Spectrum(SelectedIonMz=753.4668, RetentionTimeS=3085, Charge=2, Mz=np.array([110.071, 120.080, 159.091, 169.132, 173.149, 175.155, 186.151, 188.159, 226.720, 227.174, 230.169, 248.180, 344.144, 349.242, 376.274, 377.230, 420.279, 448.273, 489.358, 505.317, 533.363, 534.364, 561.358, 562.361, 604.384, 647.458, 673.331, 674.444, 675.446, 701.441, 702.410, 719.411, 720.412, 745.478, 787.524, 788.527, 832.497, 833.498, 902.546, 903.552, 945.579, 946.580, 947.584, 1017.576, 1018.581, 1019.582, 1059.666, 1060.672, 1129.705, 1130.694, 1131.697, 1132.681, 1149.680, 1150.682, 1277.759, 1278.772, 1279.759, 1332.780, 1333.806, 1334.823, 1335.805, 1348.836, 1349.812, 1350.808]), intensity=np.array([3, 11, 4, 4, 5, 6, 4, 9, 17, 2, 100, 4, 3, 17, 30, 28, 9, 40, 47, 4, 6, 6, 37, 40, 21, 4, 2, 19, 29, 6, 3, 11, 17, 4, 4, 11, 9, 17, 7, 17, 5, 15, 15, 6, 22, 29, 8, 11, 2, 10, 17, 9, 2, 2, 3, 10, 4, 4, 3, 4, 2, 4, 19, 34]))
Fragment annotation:
- 230.169: cleaved tag
- 489.358: y2
- 448.273: b2
- 561.358: b3
- 376.274: y1
- 604.384: y3
- 674.444: b4
- 349.242: a1
- 719.411: y4
- 120.080: imm F
- 832.497: y5
- 420.279: a2
- 902.546: b6
- 1017.576: b7
- 533.363: a3
- 945.579: y6
- 787.524: b5
- 344.144: internal LDD
- 1129.705: y8
Rank 1: [TMT6plex]-FALLLDDLK[TMT6plex] - 0.99
Mods: a TMT 6/10/11-plex tag on the N-terminus and a TMT 6/10/11-plex tag on K9
Calculated mass: 1504.9271 Da
Explained intensity: 45%
Residues whose order the peaks leave open: none

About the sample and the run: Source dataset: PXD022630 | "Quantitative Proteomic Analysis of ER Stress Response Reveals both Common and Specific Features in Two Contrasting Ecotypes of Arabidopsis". Sample species: Arabidopsis thaliana. Cleaved with trypsin. Instrument and fragmentation method: Q Exactive, HCD.